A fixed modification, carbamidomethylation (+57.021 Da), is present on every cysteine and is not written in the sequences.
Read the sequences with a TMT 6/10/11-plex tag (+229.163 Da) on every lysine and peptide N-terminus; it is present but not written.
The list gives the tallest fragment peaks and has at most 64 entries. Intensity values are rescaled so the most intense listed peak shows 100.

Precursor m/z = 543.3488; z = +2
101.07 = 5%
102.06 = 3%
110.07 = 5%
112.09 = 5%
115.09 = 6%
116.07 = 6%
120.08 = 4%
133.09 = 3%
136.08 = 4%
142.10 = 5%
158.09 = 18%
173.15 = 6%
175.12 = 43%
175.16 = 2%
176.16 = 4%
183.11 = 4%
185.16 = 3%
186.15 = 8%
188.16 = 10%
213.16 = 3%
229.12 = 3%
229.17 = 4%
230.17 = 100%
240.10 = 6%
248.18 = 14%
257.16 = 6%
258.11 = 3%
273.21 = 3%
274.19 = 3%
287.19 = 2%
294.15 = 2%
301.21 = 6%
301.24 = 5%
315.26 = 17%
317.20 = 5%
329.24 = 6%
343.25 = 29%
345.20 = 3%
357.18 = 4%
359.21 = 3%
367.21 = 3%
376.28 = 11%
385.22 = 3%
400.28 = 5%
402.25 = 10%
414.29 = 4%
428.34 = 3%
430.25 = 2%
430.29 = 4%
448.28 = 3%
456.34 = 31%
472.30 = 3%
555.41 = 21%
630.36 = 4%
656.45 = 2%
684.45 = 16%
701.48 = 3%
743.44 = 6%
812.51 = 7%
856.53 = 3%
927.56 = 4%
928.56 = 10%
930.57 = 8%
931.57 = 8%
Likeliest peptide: LLVEQVR (99%)
Mods: only the fixed ones
Theoretical neutral mass: 1084.6807 Da
Precursor mass error: +2.1 ppm
Intensity explained: 62%
Bond coverage: 6 of 6
Taxon: Emiliania huxleyi
Measured neutral mass: 1084.683 Da
Order not shown by the fragments: none
Peak annotations: [(101.07, "imm. Q"), (102.06, "imm. E"), (112.09, "imm. R-17"), (158.09, "y1-17"), (175.12, "y1"), (230.17, "cleaved tag"), (257.16, "y2-17"), (274.19, "y2"), (315.26, "a1"), (343.25, "b1"), (357.18, "internal VEQ"), (385.22, "y3-17"), (402.25, "y3"), (428.34, "a2"), (456.34, "b2"), (555.41, "b3"), (630.36, "y5"), (656.45, "a4"), (684.45, "b4"), (743.44, "y6"), (812.51, "b5")]

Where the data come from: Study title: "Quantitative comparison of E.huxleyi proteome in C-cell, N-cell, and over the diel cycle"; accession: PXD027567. The sample under study is from Emiliania huxleyi. The digest was prepared with trypsin. The mass spectrometer used was Q Exactive HF, with HCD as the fragmentation method.